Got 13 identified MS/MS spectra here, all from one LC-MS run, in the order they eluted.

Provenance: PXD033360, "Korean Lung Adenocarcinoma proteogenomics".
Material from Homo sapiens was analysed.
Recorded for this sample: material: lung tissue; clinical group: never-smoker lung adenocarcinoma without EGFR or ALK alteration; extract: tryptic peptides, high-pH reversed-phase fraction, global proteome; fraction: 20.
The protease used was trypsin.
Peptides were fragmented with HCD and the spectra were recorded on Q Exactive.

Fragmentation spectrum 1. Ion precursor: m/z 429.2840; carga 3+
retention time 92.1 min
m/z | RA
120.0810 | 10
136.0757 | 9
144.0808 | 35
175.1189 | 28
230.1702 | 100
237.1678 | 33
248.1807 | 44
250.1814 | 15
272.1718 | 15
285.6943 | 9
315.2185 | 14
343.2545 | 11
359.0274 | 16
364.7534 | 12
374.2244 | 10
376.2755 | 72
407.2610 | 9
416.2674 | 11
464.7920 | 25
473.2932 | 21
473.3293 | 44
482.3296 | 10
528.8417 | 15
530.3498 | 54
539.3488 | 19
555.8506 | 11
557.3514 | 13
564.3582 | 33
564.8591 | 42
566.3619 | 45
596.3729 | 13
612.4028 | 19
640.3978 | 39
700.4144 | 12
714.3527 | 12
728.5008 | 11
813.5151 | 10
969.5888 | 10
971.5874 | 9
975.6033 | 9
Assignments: y1 +K[TMT6plex] = 376.2755; y2 +P = 473.3293; y2^2+ = 237.1678; y3 +G = 530.3498; b1 +[TMT6plex]-I = 343.2545; b2^2+ +R = 250.1814; b6 = 813.5151; b6^2+ = 407.2610; b2-NH3 = 482.3296; b3-NH3 = 539.3488; b4-NH3 = 640.3978; whole tag = 230.1702
Shortlist:
1. [TMT6plex]-IRGTVGPK[TMT6plex] | firm, 99%
Matched intensity: 45%

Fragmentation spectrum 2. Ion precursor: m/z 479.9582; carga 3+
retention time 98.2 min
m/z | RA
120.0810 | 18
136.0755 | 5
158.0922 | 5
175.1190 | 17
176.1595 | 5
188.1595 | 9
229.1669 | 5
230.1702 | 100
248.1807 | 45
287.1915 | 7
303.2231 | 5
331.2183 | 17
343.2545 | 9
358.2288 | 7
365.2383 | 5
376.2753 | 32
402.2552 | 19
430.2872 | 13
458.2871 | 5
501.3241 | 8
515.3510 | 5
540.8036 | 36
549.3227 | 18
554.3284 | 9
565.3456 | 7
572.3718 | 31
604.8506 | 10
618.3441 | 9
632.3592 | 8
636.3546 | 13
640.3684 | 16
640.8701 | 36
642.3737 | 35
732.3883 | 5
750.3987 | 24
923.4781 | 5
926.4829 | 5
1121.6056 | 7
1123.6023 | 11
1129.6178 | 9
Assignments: y1 +K[TMT6plex] = 376.2753; y8^2+ = 554.3284; b1 +[TMT6plex]-T = 331.2183; b2 +A = 402.2552; b3 +F = 549.3227; b4 +S = 636.3546; b5 +N = 750.3987; y2-NH3 = 515.3510; y3-NH3 = 572.3718; b4-H2O = 618.3441; b5-H2O = 732.3883; a1 = 303.2231; immonium F = 120.0810; whole tag = 230.1702
Shortlist:
1. [TMT6plex]-TAFSNVGRK[TMT6plex] | firm, 99%
Matched intensity: 48%

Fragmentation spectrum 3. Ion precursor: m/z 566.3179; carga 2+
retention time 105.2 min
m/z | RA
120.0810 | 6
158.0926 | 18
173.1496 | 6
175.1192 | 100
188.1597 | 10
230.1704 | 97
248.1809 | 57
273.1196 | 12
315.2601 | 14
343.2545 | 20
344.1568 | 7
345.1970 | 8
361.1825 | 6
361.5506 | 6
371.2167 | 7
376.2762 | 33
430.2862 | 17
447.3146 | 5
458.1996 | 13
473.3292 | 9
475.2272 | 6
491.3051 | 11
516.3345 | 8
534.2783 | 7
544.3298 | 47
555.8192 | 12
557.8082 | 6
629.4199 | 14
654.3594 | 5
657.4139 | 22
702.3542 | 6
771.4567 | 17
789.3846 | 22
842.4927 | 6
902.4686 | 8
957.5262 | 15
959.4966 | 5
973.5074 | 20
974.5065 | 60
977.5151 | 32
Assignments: y1 +R = 175.1192; y3 +AD = 361.1825; y4 +N = 475.2272; y6 +NL = 702.3542; y7 +S = 789.3846; b1 +[TMT6plex]-L = 343.2545; b2 +S = 430.2862; b3 +N = 544.3298; b4 +L = 657.4139; b5 +N = 771.4567; b6 +A = 842.4927; b7 +D = 957.5262; y1-NH3 = 158.0926; y2-NH3 = 273.1196; y3-NH3 = 344.1568; y4-NH3 = 458.1996; a1 = 315.2601; a3 = 516.3345; a4 = 629.4199; parent-NH3^2+ = 557.8082; whole tag = 230.1704
Shortlist:
1. [TMT6plex]-LSNLNADR | firm, 99%
Matched intensity: 61%

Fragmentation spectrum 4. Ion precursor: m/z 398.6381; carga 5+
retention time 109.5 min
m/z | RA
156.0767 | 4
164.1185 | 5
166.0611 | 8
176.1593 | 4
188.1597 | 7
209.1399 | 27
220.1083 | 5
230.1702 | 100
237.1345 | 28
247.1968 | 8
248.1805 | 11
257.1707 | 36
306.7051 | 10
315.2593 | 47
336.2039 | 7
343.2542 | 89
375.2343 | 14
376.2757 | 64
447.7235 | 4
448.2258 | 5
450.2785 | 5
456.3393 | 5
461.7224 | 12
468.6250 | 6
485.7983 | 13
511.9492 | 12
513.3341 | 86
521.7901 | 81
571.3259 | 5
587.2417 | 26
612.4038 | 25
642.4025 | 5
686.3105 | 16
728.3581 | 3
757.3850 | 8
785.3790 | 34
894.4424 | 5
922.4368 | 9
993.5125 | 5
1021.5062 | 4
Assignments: y1 +K[TMT6plex] = 376.2757; y2 +H = 513.3341; y2^2+ = 257.1707; y3 +V = 612.4038; y3^2+ = 306.7051; y4^2+ +H = 375.2343; y11^3+ = 511.9492; b1 +[TMT6plex]-L = 343.2542; b2 +L = 456.3393; b4 +GE = 642.4025; b7^2+ +RED = 521.7901; b8^2+ +V = 571.3259; a1 = 315.2593; int. VH-CO = 209.1399; int. VH = 237.1345; int. VVH = 336.2039; whole tag = 230.1702
Shortlist:
1. [TMT6plex]-LLGEREDVVHVHK[TMT6plex] | firm, 99%
Matched intensity: 76%

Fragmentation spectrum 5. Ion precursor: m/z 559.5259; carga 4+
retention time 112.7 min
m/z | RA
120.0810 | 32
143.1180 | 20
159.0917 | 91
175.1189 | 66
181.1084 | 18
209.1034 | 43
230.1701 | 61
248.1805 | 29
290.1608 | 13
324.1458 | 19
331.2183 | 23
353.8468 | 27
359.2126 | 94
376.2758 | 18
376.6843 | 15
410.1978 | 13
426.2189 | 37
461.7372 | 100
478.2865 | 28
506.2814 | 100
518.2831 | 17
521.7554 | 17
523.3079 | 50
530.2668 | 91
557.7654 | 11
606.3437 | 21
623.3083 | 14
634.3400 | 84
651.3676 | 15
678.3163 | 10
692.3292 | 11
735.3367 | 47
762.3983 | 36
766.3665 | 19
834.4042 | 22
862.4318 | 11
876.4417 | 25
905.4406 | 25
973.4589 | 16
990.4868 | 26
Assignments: y1 +R = 175.1189; y2 +R = 331.2183; y3 +F = 478.2865; y6^2+ +GC[Carbamidomethyl]G = 376.6843; y7^2+ +V = 426.2189; y8^2+ +A = 461.7372; y9^2+ +H = 530.2668; y9^3+ = 353.8468; y10^2+ +W = 623.3083; b1 +[TMT6plex]-E = 359.2126; b2 +F = 506.2814; b3 +Q = 634.3400; b4 +Q = 762.3983; b5 +N = 876.4417; b6 +N = 990.4868; y4-NH3 = 518.2831; y5-NH3 = 678.3163; y6-NH3 = 735.3367; y7-NH3 = 834.4042; y8-NH3 = 905.4406; y9-NH3^2+ = 521.7554; b6-NH3 = 973.4589; a3 = 606.3437; int. HA-CO = 181.1084; int. HA = 209.1034; int. WH = 324.1458; immonium F = 120.0810; immonium W = 159.0917; whole tag = 230.1701
Shortlist:
1. [TMT6plex]-EFQQNNWHAVGC[Carbamidomethyl]GFRR | firm, 99%
Matched intensity: 85%

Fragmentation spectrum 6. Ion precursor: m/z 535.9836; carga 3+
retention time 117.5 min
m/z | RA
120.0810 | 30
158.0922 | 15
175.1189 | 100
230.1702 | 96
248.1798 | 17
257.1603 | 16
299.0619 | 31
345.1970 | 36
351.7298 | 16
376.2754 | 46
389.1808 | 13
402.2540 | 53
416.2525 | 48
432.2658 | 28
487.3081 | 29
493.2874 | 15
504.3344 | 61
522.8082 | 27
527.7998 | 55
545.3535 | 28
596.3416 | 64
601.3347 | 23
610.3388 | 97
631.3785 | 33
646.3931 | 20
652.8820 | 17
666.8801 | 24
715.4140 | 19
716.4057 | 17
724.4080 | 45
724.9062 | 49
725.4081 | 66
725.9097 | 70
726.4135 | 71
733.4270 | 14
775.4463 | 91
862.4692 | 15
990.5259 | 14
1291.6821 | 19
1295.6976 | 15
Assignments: y1 +R = 175.1189; y7 = 775.4463; y9^2+ +K[TMT6plex]E = 631.3785; b1 +[TMT6plex]-D = 345.1970; b2^2+ +K[TMT6plex] = 351.7298; b3^2+ +E = 416.2525; b5^2+ +PG = 493.2874; b7^2+ +SF = 610.3388; b8^2+ +I = 666.8801; y1-NH3 = 158.0922; y2-NH3 = 257.1603; b6-H2O^2+ = 527.7998; b7-H2O^2+ = 601.3347; int. PGSF = 389.1808; immonium F = 120.0810; whole tag = 230.1702
Shortlist:
1. [TMT6plex]-DK[TMT6plex]EPGSFIVR | firm, 99%
Matched intensity: 46%

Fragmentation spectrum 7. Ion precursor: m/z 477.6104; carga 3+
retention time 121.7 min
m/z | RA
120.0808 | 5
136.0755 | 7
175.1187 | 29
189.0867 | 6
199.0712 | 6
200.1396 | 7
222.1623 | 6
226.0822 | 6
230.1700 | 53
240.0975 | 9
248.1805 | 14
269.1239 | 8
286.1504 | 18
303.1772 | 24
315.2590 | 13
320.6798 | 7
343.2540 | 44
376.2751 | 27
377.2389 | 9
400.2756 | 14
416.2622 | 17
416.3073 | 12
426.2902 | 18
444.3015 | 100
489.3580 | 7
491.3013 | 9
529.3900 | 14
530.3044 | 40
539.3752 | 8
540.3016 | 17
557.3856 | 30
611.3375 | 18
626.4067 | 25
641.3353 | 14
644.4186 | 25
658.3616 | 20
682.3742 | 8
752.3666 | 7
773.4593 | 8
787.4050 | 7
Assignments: y1 +R = 175.1187; y2 +Q = 303.1772; y3 +I = 416.2622; y4 +N = 530.3044; y5 +Q = 658.3616; y6 +E = 787.4050; b1 +[TMT6plex]-L = 343.2540; b2 +T = 444.3015; b3 +I = 557.3856; b4 +S = 644.4186; b5 +E = 773.4593; y2-NH3 = 286.1504; y5-NH3 = 641.3353; b2-H2O = 426.2902; b3-H2O = 539.3752; b4-H2O = 626.4067; a1 = 315.2590; a2 = 416.3073; a3 = 529.3900; whole tag = 230.1700
Shortlist:
1. [TMT6plex]-LTISEQNIQR | firm, 99%
Matched intensity: 72%

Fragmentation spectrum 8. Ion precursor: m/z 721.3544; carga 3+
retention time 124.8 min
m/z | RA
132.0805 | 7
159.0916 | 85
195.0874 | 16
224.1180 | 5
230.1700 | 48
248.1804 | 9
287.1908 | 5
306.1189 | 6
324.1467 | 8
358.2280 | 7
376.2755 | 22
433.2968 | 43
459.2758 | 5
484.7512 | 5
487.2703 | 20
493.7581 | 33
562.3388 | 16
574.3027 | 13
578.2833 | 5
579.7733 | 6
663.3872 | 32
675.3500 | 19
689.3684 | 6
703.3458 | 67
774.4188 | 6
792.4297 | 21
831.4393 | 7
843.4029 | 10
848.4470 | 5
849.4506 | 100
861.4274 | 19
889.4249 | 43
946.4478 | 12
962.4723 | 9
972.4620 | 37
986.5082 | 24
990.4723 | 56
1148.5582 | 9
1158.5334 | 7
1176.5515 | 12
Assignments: y1 +K[TMT6plex] = 376.2755; y2 +G = 433.2968; y3 +E = 562.3388; y4 +T = 663.3872; y5 +E = 792.4297; y6 +G = 849.4506; y7 +H = 986.5082; y7^2+ = 493.7581; b1 +[TMT6plex]-G = 287.1908; b2 +A = 358.2280; b3 +E = 487.2703; b4 +S = 574.3027; b5 +E = 703.3458; b6 +W = 889.4249; b7 +T = 990.4723; b8 +W = 1176.5515; y5-H2O = 774.4188; y6-H2O = 831.4393; y7-H2O^2+ = 484.7512; y8-NH3^2+ = 578.2833; b7-H2O = 972.4620; b8-H2O = 1158.5334; a3 = 459.2758; a5 = 675.3500; a6 = 861.4274; a7 = 962.4723; a8 = 1148.5582; int. HG = 195.0874; int. WH = 324.1467; immonium W = 159.0916; whole tag = 230.1700
Shortlist:
1. [TMT6plex]-GAESEWTWHGETEGK[TMT6plex] | firm, 99%
Matched intensity: 92%

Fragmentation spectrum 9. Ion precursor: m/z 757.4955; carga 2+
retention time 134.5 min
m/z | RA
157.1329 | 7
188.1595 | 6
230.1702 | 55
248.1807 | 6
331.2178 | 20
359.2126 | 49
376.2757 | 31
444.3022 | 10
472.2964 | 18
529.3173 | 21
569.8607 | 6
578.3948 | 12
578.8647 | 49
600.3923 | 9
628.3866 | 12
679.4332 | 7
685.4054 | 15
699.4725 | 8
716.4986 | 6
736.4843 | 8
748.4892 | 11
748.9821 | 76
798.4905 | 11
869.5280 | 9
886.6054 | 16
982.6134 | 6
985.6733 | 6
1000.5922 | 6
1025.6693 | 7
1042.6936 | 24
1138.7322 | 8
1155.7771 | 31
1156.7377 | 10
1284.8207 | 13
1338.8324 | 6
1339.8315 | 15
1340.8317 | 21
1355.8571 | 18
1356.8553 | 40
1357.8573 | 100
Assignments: y1 +K[TMT6plex] = 376.2757; y4 +ALR = 716.4986; y6 +GI = 886.6054; y7 +V = 985.6733; y8 +G = 1042.6936; y9 +L = 1155.7771; y9^2+ = 578.3948; b1 +[TMT6plex]-E = 359.2126; b2 +L = 472.2964; b3 +G = 529.3173; b4 +V = 628.3866; b5 +G = 685.4054; b6 +I = 798.4905; b7 +A = 869.5280; b8 +L = 982.6134; b9^2+ +R = 569.8607; y4-NH3 = 699.4725; y8-NH3 = 1025.6693; a1 = 331.2178; a2 = 444.3022; a4 = 600.3923; parent-H2O^2+ = 748.4892; parent-NH3^2+ = 748.9821; whole tag = 230.1702
Shortlist:
1. [TMT6plex]-ELGVGIALRK[TMT6plex] | firm, 99%
Matched intensity: 60%

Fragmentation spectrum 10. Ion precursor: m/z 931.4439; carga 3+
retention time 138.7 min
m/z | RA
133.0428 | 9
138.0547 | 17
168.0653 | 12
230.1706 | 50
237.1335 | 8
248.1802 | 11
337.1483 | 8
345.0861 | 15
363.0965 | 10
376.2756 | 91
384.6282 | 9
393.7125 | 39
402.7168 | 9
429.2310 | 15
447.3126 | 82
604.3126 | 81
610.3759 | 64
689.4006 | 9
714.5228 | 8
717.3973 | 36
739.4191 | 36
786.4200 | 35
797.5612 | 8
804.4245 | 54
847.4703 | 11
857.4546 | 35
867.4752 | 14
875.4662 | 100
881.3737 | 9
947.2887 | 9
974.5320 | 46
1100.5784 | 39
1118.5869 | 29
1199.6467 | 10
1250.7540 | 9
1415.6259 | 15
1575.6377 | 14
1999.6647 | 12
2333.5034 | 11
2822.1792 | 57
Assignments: y1 +K[TMT6plex] = 376.2756; y2 +A = 447.3126; y3 +Y = 610.3759; y4 +E = 739.4191; y5 +Q = 867.4752; y10 = 1415.6259; y13^2+ +SVC[Carbamidomethyl] = 881.3737; b4 = 604.3126; b5 +L = 717.3973; b6 +S = 804.4245; b7 +A = 875.4662; b8 +V = 974.5320; b10 +GS = 1118.5869; b6-H2O = 786.4200; b7-H2O = 857.4546; b10-H2O = 1100.5784; b11-H2O = 1199.6467; a5 = 689.4006; a7 = 847.4703; int. C[Carbamidomethyl]SD-H2O = 345.0861; int. C[Carbamidomethyl]SD = 363.0965; immonium C(cam) = 133.0428; whole tag = 230.1706
Shortlist:
1. [TMT6plex]-SGTELSAVGSVC[Carbamidomethyl]SDADC[Carbamidomethyl]QEYAK[TMT6plex] | firm, 99%
Matched intensity: 77%

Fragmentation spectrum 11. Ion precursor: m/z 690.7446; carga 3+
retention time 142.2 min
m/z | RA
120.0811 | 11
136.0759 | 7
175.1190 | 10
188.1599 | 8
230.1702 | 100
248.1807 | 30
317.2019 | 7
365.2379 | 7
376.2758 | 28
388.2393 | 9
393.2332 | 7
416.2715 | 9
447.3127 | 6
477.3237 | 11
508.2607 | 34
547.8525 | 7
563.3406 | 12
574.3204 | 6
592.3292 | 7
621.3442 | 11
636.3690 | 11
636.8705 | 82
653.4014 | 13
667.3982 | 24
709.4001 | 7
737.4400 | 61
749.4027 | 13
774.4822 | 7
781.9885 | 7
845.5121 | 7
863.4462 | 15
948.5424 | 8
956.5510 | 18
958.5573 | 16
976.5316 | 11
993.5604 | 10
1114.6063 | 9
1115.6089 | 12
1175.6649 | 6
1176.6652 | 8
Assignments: y1 +K[TMT6plex] = 376.2758; y2 +T = 477.3237; y4 +PY = 737.4400; y5^2+ +K[TMT6plex] = 547.8525; y9^2+ = 781.9885; b1 +[TMT6plex]-Y = 393.2332; b2 +D = 508.2607; b3 +L = 621.3442; b4 +Q = 749.4027; b5 +N = 863.4462; b6 +L = 976.5316; b7^2+ +K[TMT6plex] = 667.3982; a1 = 365.2379; immonium Y = 136.0759; whole tag = 230.1702
Shortlist:
1. [TMT6plex]-YDLQNLK[TMT6plex]PYTK[TMT6plex] | firm, 99%
Matched intensity: 51%

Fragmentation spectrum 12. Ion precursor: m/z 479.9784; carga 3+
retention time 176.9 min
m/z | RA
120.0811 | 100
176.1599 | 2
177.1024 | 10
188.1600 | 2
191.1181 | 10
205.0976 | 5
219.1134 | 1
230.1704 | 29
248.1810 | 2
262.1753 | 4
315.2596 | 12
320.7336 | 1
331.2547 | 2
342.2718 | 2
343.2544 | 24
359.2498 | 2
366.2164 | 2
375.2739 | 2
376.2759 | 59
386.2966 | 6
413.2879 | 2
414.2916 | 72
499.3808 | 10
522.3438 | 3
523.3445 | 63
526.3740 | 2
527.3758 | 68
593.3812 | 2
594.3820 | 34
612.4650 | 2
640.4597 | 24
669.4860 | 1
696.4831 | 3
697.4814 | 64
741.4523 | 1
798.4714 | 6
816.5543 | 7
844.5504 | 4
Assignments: y1 +K[TMT6plex] = 376.2759; y2 +F = 523.3445; y2^2+ = 262.1753; y3 +A = 594.3820; y4 +F = 741.4523; y5 +G = 798.4714; b1 +[TMT6plex]-I = 343.2544; b2 +A = 414.2916; b3 +I = 527.3758; b4 +L = 640.4597; b5 +G = 697.4814; b6 +F = 844.5504; y1-NH3 = 359.2498; a1 = 315.2596; a2 = 386.2966; a3 = 499.3808; a4 = 612.4650; a5 = 669.4860; a6 = 816.5543; int. GF-CO = 177.1024; int. FA-CO = 191.1181; int. GF = 205.0976; int. FA = 219.1134; immonium F = 120.0811; whole tag = 230.1704
Shortlist:
1. [TMT6plex]-IAILGFAFK[TMT6plex] | firm, 99%
Matched intensity: 96%

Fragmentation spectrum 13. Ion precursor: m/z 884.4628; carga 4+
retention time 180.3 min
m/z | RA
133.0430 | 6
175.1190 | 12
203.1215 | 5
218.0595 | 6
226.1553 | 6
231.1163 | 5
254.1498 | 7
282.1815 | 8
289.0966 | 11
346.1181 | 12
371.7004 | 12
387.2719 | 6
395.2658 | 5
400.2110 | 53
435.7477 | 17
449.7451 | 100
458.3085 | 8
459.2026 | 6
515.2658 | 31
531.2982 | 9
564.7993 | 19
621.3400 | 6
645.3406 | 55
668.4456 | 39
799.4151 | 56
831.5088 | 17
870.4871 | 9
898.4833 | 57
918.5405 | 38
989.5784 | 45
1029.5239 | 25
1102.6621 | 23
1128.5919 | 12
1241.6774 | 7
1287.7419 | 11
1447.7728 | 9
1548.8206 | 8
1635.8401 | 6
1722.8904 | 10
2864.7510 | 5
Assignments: y1 +R = 175.1190; y3 +LV = 387.2719; y4 +A = 458.3085; y6 +PL = 668.4456; y7 +Y = 831.5088; y8 +S = 918.5405; y9 +A = 989.5784; y10 +L = 1102.6621; y12 +GQ = 1287.7419; y13 +C[Carbamidomethyl] = 1447.7728; y14 +T = 1548.8206; y15 +S = 1635.8401; y16 +S = 1722.8904; b3 +[TMT6plex]-DSV = 531.2982; b4 +N = 645.3406; b6 +PG = 799.4151; b7 +V = 898.4833; b8 +M = 1029.5239; b9 +V = 1128.5919; b10 +L = 1241.6774; a7 = 870.4871; int. VM-CO = 203.1215; int. GC[Carbamidomethyl] = 218.0595; int. VM = 231.1163; int. PGV = 254.1498; int. PLA = 282.1815; int. C[Carbamidomethyl]GA = 289.0966; int. C[Carbamidomethyl]GQ = 346.1181; int. PLAL = 395.2658; int. C[Carbamidomethyl]GQL = 459.2026; immonium C(cam) = 133.0430
Shortlist:
1. [TMT6plex]-DSVNPGVMVLLGC[Carbamidomethyl]GALSSTC[Carbamidomethyl]GQLASYPLALVR | firm, 99%
Matched intensity: 68%